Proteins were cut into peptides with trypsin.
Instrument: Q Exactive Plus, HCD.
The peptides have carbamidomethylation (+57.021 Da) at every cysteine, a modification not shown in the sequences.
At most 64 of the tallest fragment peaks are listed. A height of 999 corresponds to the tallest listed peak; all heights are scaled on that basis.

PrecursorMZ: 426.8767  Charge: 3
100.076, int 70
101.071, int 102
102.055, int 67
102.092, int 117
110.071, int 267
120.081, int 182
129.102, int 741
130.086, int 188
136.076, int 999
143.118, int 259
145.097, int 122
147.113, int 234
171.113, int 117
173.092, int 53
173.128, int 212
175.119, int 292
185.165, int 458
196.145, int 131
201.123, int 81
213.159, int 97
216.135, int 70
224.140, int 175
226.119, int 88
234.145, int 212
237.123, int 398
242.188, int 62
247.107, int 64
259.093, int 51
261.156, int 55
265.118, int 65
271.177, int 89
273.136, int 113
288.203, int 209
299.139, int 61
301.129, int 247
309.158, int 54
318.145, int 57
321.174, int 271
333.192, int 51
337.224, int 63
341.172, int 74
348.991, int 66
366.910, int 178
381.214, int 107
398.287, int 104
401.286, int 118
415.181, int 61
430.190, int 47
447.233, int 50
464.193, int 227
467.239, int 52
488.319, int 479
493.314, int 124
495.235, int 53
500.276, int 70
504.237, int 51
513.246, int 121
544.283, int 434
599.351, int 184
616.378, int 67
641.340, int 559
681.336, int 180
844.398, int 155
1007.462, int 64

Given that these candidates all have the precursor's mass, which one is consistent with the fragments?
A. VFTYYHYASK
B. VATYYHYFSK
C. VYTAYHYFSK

Which one? B, VATYYHYFSK. b and y ions matched: 2 for A, 10 for B and 7 for C.

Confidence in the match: 99%
Fragment ions: immonium Y = 136.076; y1-H2O = 129.102; y4 = 544.283; immonium H = 110.071; a2 = 143.118; y1 = 147.113; internal YYH = 464.193; y2 = 234.145; y1-NH3 = 130.086; immonium F = 120.081; y5 = 681.336; y6 = 844.398; b2 = 171.113; y3 = 381.214; y5++ = 341.172; y2-H2O = 216.135; y7 = 1007.462; y7-H2O++ = 495.235; y7++ = 504.237